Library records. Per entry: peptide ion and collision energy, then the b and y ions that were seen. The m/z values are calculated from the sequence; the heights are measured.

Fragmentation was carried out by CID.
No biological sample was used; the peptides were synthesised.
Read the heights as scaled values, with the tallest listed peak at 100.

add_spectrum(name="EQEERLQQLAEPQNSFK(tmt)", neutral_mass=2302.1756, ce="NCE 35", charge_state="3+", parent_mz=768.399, masses=np.array([1354.660, 1225.617, 1078.573, 1041.496, 1023.544, 959.023, 949.530, 913.437, 894.502, 890.927, 852.478, 847.411, 759.909, 726.360, 724.419, 677.833, 672.295, 613.312, 610.376, 575.309, 523.344, 521.252, 475.269, 376.276]), heights=np.array([67, 22, 22, 44, 22, 22, 100, 11, 33, 11, 11, 22, 33, 22, 56, 78, 11, 44, 33, 11, 33, 11, 89, 33]), annotation=["b11", "b10", "y7", "b8", "y15 2+", "y14 2+", "y6", "b7", "y13 2+", "b15 2+", "y5", "b14 2+", "y11 2+", "b12 2+", "y4", "b11 2+", "b5", "b10 2+", "y3", "y8 2+", "y2", "b8 2+", "y6 2+", "y1"])

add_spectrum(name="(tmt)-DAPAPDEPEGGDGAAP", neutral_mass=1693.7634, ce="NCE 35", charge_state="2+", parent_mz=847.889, masses=np.array([1579.707, 1508.670, 1380.612, 1350.581, 1279.544, 1265.585, 1208.563, 1182.491, 1151.542, 1111.454, 1022.499, 1014.401, 925.446, 899.374, 796.404, 770.332, 681.377, 673.279, 584.324, 544.236, 513.287, 487.215, 430.193, 416.234, 345.197, 315.166]), heights=np.array([6, 15, 2, 7, 2, 4, 4, 1, 10, 31, 6, 14, 84, 6, 15, 30, 16, 11, 100, 5, 9, 2, 4, 11, 33, 1]), annotation=["b15", "b14", "b12", "y15", "y14", "b11", "b10", "y13", "b9", "y12", "b8", "y11", "b7", "y10", "b6", "y9", "b5", "y8", "b4", "y7", "b3", "y6", "y5", "b2", "b1", "y4"])

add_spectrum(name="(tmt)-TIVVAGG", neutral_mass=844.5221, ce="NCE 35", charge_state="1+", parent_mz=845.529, masses=np.array([770.497, 713.476, 642.439, 543.370, 515.319, 444.302, 402.235, 331.218, 303.166]), heights=np.array([29, 90, 100, 79, 9, 32, 1, 10, 2]), annotation=["b6", "b5", "b4", "b3", "y6", "b2", "y5", "b1", "y4"])

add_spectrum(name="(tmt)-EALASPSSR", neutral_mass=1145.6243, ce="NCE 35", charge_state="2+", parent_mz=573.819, masses=np.array([972.520, 885.488, 798.456, 788.426, 717.389, 701.403, 614.371, 604.305, 543.334, 533.268, 446.236, 430.250, 394.717, 359.213, 349.183, 302.656, 267.138, 262.151, 175.119]), heights=np.array([29, 17, 4, 63, 33, 100, 54, 38, 70, 28, 18, 40, 3, 43, 1, 1, 2, 7, 14]), annotation=["b8", "b7", "b6", "y8", "y7", "b5", "b4", "y6", "b3", "y5", "y4", "b2", "y8 2+", "b1", "y3", "y6 2+", "y5 2+", "y2", "y1"])

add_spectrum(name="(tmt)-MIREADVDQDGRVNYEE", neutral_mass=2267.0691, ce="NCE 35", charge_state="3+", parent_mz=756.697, masses=np.array([1323.581, 1224.513, 1159.598, 1109.486, 1061.015, 1044.571, 996.494, 981.427, 954.440, 945.503, 897.898, 866.400, 857.941, 830.476, 819.848, 809.379, 808.407, 730.356, 719.808, 701.845, 662.294, 653.278, 644.332, 630.396, 612.760, 580.303, 554.209, 522.789, 474.295, 473.255, 440.166, 415.741, 380.223, 361.211, 315.702]), heights=np.array([16, 4, 3, 26, 3, 2, 4, 6, 4, 4, 3, 68, 4, 2, 2, 2, 6, 7, 7, 100, 4, 9, 8, 3, 10, 93, 2, 7, 8, 84, 1, 2, 4, 2, 4]), annotation=["y11", "y10", "b8", "y9", "b16 2+", "b7", "b15 2+", "y8", "y16 2+", "b6", "y15 2+", "y7", "b13 2+", "b5", "y14 2+", "y6", "b12 2+", "b11 2+", "y12 2+", "b10 2+", "y11 2+", "y5", "b9 2+", "b3", "y10 2+", "b8 2+", "y4", "b7 2+", "b2", "b6 2+", "y3", "b5 2+", "b4 2+", "b1", "b3 2+"])